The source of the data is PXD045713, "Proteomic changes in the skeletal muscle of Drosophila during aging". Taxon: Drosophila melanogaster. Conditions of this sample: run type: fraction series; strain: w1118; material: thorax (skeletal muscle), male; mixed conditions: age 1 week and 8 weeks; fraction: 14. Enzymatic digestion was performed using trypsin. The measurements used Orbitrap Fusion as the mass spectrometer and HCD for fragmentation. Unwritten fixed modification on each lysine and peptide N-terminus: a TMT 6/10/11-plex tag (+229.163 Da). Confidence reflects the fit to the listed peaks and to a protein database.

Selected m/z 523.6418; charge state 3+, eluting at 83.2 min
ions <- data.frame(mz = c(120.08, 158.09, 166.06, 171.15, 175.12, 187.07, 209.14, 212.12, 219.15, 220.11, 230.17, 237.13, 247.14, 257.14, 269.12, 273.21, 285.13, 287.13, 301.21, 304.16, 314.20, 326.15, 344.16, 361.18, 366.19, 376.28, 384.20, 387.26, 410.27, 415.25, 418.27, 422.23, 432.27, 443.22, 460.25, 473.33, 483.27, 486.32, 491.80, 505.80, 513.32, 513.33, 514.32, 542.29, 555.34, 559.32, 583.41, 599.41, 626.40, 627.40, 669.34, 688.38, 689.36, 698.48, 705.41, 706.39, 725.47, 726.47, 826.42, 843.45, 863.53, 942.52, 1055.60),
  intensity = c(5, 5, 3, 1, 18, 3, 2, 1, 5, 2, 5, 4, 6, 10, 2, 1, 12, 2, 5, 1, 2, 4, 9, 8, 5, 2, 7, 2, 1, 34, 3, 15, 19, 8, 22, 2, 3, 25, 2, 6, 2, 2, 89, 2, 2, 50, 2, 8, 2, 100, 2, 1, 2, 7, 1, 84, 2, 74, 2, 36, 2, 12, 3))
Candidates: {"ANVLVHFVVGER": "99%"}
Modified residues: only the fixed ones | Intensity explained: 94% | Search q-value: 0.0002 | Taxon: Drosophila melanogaster
Fragment assignments:
y1	175.12
y2	304.16
y3	361.18
y4	460.25
y5	559.32
y6	706.39
y7	843.45
y7++	422.23
y8	942.52
y9	1055.60
b1	301.21
b2	415.25
b3	514.32
b4	627.40
b5	726.47
b6	863.53
b6++	432.27
b7++	505.80
b8++	555.34
y1-NH3	158.09
y2-NH3	287.13
y3-NH3	344.16
y4-NH3	443.22
y5-NH3	542.29
y6-H2O	688.38
y6-NH3	689.36
y7-NH3	826.42
a1	273.21
a2	387.26
a3	486.32
a4	599.41
a5	698.48
int. GE	187.07
int. VH-CO	209.14
int. FV-CO	219.15
int. VH	237.13
int. FV	247.14
int. HF-CO	257.14
int. HF	285.13
int. VHF	384.20
int. VHFV	483.27
imm. F	120.08
cleaved tag	230.17